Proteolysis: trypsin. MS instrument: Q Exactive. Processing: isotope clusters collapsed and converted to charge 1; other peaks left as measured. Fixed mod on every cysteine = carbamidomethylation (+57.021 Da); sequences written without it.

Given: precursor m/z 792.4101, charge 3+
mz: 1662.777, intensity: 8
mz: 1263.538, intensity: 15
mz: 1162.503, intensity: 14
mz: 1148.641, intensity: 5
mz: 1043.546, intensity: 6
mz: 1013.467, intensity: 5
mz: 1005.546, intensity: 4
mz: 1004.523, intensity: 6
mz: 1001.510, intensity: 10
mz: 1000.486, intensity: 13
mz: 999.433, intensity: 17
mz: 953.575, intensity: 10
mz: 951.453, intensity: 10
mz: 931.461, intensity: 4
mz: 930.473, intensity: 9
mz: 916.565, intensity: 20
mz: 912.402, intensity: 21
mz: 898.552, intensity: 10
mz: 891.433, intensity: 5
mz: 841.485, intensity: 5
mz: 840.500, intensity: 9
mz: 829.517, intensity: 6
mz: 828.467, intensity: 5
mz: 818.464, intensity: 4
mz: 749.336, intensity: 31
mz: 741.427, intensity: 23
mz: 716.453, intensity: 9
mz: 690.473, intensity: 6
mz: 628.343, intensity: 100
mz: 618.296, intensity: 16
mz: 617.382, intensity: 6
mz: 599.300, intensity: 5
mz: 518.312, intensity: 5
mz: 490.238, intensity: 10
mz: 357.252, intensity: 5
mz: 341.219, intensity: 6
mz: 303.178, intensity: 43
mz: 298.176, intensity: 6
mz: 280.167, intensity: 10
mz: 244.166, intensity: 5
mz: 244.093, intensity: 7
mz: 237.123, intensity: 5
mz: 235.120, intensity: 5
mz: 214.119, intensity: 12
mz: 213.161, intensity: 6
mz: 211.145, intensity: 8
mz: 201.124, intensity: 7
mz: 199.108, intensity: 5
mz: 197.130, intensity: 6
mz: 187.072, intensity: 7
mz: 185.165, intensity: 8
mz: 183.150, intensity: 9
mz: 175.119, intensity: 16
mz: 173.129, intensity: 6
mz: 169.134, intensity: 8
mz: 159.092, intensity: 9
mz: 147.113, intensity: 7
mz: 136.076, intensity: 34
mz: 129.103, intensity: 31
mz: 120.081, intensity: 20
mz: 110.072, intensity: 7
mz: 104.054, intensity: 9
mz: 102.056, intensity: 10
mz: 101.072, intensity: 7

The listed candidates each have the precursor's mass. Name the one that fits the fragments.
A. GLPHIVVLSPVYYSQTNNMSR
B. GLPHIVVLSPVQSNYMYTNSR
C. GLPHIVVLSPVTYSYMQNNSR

C, namely GLPHIVVLSPVTYSYMQNNSR.

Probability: 99%
Fragment assignments: y1 = 175.119 | y4 = 490.238 | y5 = 618.296 | y6 = 749.336 | y7 = 912.402 | y8 = 999.433 | y9 = 1162.503 | y10 = 1263.538 | b5 = 518.312 | b6 = 617.382 | b7 = 716.453 | b9 = 916.565 | b9-H2O = 898.552 | internal-LSP-H2O = 280.167 | internal-LSP = 298.176 | imm(Q) = 101.072 | imm(M) = 104.054 | imm(H) = 110.072 | imm(Y) = 136.076